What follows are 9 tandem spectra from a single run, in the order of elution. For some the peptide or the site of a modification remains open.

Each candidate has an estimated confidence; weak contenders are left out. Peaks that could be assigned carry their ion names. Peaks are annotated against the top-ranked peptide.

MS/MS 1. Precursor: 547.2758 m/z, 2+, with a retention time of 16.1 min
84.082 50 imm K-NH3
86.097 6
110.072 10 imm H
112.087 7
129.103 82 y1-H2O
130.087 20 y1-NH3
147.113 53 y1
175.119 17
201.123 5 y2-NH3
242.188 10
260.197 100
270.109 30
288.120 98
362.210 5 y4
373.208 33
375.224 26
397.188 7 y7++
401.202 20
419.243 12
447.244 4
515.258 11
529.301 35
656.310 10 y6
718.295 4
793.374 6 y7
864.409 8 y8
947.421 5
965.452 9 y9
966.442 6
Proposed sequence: KTAHMYSGAK
Match probability: 98%
PTMs: none | Mass error: -1.4 ppm | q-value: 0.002

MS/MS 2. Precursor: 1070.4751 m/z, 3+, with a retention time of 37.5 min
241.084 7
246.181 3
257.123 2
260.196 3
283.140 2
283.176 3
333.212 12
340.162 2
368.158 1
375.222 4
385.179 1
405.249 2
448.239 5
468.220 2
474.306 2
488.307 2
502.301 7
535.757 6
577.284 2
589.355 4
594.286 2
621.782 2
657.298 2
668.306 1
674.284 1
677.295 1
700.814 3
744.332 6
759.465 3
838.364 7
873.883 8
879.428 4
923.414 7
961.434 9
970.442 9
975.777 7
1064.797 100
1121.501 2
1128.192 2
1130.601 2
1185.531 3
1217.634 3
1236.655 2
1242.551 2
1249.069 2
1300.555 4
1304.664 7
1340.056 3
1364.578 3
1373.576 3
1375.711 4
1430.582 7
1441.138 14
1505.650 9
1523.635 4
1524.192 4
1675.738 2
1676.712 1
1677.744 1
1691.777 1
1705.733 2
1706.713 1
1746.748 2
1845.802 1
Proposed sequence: unidentified

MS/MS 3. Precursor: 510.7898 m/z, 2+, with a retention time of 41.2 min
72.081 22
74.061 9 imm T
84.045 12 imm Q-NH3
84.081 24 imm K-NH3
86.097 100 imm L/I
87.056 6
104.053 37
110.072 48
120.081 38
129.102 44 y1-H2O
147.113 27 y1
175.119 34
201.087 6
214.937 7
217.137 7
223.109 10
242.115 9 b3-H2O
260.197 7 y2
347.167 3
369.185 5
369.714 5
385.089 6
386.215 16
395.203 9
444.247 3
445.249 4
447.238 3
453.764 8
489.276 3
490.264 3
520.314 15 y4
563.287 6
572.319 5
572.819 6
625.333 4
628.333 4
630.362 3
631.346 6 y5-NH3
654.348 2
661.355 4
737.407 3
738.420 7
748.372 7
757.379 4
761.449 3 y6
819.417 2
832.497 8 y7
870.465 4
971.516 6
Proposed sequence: STALQPYIK
Match probability: 85%
Runners-up: another sequence or form (15%)
PTMs: none | Mass error: -0.1 ppm | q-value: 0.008

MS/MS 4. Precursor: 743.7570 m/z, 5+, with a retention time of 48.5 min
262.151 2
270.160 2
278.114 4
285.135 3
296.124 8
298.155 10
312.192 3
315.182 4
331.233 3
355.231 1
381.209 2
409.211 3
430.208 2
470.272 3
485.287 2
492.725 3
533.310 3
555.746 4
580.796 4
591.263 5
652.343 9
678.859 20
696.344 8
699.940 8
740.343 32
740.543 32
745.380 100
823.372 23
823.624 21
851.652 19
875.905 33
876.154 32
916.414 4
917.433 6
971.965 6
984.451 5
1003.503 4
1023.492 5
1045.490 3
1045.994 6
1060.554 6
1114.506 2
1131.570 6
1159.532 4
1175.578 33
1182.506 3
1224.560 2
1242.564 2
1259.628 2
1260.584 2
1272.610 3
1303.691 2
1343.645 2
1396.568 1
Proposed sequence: no reliable match

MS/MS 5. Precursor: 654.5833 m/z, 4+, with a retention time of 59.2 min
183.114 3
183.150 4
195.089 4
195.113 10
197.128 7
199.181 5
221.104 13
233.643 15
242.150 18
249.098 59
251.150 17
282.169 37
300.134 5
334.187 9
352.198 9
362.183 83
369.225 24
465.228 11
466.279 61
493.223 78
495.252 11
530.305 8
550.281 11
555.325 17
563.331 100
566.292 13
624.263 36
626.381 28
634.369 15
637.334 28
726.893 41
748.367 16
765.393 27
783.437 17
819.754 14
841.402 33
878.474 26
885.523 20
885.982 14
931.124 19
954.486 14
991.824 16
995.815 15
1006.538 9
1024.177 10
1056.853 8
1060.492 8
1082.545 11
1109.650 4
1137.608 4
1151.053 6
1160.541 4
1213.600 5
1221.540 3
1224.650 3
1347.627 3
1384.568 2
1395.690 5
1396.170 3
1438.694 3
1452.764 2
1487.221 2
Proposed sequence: unknown

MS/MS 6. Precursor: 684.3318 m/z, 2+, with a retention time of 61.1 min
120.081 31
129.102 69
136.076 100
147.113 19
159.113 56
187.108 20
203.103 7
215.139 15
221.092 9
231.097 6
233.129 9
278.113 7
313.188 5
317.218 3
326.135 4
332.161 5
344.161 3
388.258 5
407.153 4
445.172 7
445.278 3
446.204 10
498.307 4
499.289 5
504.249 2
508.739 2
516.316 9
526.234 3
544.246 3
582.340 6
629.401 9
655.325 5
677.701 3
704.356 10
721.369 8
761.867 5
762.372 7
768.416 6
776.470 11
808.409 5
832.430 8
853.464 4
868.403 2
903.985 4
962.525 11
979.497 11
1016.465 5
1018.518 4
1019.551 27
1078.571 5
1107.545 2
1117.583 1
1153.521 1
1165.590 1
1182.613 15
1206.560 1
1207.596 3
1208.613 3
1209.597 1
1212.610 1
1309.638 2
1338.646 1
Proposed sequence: unassigned
A peptide near this m/z would explain some peaks: SVYGGEFIQQLK, charge 2, m/z 684.86; its peaks: y1 147.113, b2 187.108, y3 388.258, y4 516.316, y5 629.401, y6 776.470, y8 962.525, y9 1019.551, y10 1182.613

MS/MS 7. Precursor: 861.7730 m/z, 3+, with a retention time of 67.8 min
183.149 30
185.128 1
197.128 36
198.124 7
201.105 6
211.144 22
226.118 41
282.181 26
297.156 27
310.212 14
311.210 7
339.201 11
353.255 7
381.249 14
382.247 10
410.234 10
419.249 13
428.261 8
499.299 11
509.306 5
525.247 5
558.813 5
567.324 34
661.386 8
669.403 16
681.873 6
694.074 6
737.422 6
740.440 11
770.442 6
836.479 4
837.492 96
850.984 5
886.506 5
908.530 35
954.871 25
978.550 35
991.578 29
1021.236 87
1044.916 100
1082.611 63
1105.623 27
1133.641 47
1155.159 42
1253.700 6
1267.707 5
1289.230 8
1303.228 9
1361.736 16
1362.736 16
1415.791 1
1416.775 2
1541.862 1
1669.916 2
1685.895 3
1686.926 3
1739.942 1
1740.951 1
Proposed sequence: unassigned

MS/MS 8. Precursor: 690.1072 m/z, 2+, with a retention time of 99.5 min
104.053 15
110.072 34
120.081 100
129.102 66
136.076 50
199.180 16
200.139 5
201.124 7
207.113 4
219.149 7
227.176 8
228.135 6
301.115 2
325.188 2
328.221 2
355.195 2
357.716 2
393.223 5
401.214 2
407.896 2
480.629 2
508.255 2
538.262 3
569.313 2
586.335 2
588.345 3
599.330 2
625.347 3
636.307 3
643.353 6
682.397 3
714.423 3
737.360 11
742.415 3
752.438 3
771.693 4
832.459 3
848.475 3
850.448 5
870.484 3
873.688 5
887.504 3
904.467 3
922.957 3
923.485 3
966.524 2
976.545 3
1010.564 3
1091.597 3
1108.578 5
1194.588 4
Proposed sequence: no confident match
A peptide near this m/z would explain some peaks: LITLADHICQIITQDFAR, charge 3, m/z 691.04; its peaks: b2 227.176, b3 328.221, y3 393.223, y4 508.255, y5 636.307, y6 737.360, y7 850.448, b10 1108.578, y10 1194.588

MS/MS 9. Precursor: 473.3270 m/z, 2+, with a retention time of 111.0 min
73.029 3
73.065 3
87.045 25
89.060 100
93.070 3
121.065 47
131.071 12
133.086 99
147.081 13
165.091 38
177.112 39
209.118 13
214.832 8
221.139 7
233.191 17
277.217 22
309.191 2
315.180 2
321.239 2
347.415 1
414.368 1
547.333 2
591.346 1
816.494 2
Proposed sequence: not identified

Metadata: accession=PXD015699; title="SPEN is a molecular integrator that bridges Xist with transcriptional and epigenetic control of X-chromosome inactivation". Sample species: Mus musculus. Sample details: material: nuclear extract; extract: GFP-trap immunoprecipitate. The enzyme used for digestion was trypsin. The fragmentation method was HCD, and the measurements were made on Q Exactive HF-X.